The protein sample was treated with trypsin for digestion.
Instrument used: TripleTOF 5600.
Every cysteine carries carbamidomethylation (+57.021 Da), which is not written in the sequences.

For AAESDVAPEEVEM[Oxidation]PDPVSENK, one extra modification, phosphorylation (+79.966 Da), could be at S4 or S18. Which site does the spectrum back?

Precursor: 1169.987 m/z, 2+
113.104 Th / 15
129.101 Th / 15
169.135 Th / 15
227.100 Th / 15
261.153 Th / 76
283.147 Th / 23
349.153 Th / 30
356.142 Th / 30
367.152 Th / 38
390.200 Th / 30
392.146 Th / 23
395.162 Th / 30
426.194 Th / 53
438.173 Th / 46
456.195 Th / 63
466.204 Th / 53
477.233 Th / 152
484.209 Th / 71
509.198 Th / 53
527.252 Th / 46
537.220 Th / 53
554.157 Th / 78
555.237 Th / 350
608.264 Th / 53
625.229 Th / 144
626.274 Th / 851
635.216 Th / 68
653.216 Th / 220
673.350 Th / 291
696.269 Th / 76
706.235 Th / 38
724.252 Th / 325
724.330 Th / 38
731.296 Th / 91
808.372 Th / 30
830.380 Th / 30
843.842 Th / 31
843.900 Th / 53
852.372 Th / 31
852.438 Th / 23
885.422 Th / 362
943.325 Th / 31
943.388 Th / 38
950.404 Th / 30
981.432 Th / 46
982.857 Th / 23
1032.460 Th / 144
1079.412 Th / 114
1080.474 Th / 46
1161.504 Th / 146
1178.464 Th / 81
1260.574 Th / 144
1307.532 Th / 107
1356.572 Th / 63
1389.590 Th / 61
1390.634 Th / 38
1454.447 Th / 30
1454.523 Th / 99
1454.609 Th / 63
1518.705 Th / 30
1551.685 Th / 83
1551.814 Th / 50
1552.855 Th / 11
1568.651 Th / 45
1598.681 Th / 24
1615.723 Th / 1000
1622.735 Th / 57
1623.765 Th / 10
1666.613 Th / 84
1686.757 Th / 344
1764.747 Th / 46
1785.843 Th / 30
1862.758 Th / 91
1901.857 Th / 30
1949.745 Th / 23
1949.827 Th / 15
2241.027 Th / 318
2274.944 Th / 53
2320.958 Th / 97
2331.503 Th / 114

AAES[Phospho]DVAPEEVEM[Oxidation]PDPVSENK, modified at S4. Placement on S4 fits y8 at 885.422, y14 at 1615.723 and y15 at 1686.757; placement on S18 does not.

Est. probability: 0.99
Peak identities: y2 = 261.153 | y3 = 390.200 | y4 = 477.233 | y6 = 673.350 | y8 = 885.422 | y9 = 1032.460 | y10 = 1161.504 | y11 = 1260.574 | y14 = 1615.723 | y14^2 = 808.372 | y15 = 1686.757 | y16 = 1785.843 | b5 = 554.157 | b6 = 653.216 | b7 = 724.252 | b10 = 1079.412 | b11 = 1178.464 | b13 = 1454.523 | b15 = 1666.613 | b17 = 1862.758 | b18 = 1949.745 | y1-H2O = 129.101 | y14-NH3 = 1598.681 | b6-H3PO4 = 555.237 | b6-H2O = 635.216 | b7-H3PO4 = 626.274 | b7-H2O = 706.235 | b9-H3PO4 = 852.372 | b10-H3PO4 = 981.432 | b11-H3PO4 = 1080.474 | b13-H3PO4 = 1356.572 | b15-H3PO4 = 1568.651 | b17-H3PO4 = 1764.747 | PEE internal = 356.142